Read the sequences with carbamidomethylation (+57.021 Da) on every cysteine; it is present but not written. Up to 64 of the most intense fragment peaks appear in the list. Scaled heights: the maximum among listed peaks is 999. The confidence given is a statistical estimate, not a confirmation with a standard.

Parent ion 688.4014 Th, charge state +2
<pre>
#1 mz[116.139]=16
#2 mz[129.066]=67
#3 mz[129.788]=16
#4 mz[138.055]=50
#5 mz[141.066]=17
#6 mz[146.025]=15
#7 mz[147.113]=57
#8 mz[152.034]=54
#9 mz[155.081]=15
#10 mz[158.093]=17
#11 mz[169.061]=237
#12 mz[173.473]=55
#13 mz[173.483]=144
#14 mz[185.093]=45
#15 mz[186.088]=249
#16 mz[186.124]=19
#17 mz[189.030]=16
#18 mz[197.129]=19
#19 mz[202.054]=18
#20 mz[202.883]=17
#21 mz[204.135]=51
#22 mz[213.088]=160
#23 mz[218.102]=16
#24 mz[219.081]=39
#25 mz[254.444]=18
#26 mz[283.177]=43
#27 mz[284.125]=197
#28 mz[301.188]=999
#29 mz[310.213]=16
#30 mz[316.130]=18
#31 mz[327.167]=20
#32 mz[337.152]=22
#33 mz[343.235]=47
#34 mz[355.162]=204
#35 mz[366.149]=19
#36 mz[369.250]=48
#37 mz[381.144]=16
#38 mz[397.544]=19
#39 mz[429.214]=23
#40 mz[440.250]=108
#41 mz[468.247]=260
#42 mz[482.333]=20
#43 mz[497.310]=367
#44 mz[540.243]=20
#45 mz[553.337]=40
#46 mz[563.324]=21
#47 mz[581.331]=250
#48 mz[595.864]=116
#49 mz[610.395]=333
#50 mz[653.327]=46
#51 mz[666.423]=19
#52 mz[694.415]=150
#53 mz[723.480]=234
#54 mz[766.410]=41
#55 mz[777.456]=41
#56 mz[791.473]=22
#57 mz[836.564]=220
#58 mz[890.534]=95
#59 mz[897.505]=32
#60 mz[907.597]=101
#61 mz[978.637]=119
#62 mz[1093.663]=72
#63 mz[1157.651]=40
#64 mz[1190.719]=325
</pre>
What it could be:
  GQPDAALILPVPGK (firm, 99%)
Modified residues: none; Calculated monoisotopic mass: 1374.7871 Da; Intensity explained: 79%; Order not shown by the fragments: G1-Q2, P10-V11
Fragment annotation: y1 (147.11) | y2 (204.14) | y3 (301.19) | y5 (497.31) | y6 (610.40) | y7 (723.48) | y8 (836.56) | y9 (907.60) | y10 (978.64) | y11 (1093.66) | y12 (1190.72) | y12^2+ (595.86) | b2 (186.09) | b6 (540.24) | b7 (653.33) | b8 (766.41) | y2-H2O (186.12) | y3-H2O (283.18) | b2-NH3 (169.06) | b4-NH3 (381.14) | a2 (158.09) | PG internal (155.08) | PD-CO internal (185.09) | PV internal (197.13) | PD internal (213.09) | PDA internal (284.13) | LPV internal (310.21) | PDAA internal (355.16) | AALI internal (369.25) | PDAAL internal (468.25) | PDAALI internal (581.33)

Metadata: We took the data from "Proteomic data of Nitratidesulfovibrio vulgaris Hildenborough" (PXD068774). Taxonomy: Nitratidesulfovibrio vulgaris str. Hildenborough. Sample details: strain: Hildenborough DSM 644; material: whole cell pellet; treatment: no sulfamethoxazole; dose: 0 µM; medium: hydrogen, acetate, sulfate; time: day 31, late stationary phase; extract: tryptic digest of crude extract. Protein cleavage by trypsin. MS/MS on Orbitrap Fusion, fragmentation by HCD.